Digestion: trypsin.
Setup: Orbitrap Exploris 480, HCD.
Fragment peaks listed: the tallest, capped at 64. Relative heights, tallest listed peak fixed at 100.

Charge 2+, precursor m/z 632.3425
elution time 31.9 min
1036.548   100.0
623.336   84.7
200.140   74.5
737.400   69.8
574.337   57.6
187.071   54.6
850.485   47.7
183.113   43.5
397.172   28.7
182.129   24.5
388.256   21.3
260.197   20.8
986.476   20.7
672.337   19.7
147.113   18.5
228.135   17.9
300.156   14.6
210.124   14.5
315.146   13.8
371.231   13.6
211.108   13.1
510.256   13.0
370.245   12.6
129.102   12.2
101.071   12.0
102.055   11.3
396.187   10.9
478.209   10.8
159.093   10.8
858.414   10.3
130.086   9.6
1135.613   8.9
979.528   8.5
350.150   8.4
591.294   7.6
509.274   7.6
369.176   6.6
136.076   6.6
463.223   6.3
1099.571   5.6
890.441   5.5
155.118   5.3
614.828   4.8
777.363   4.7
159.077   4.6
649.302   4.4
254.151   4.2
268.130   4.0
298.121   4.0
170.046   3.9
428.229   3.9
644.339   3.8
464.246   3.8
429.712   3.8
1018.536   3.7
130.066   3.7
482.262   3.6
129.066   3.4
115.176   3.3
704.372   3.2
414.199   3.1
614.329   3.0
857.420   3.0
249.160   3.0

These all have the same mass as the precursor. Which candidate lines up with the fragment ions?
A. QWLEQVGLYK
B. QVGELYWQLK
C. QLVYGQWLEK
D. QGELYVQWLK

Option: B; peptide: QVGELYWQLK.

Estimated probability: 99%
Ion assignments:
101.071 → a1
102.055 → imm E
129.102 → y1-H2O
130.086 → y1-NH3
136.076 → imm Y
147.113 → y1
159.077 → GE-CO internal
159.093 → imm W
187.071 → GE internal
200.140 → a2
210.124 → b2-H2O
211.108 → b2-NH3
228.135 → b2
260.197 → y2
268.130 → b3-NH3
300.156 → GEL internal
315.146 → WQ internal
350.150 → YW internal
370.245 → y3-H2O
371.231 → y3-NH3
388.256 → y3
396.187 → b4-H2O
397.172 → b4-NH3
414.199 → b4
428.229 → WQL internal
463.223 → GELY internal
478.209 → YWQ internal
509.274 → b5-H2O
510.256 → b5-NH3
574.337 → y4
591.294 → LYWQ internal
623.336 → parent-H2O²⁺
672.337 → b6-H2O
737.400 → y5
850.485 → y6
858.414 → b7-H2O
979.528 → y7
986.476 → b8-H2O
1018.536 → y8-H2O
1036.548 → y8
1135.613 → y9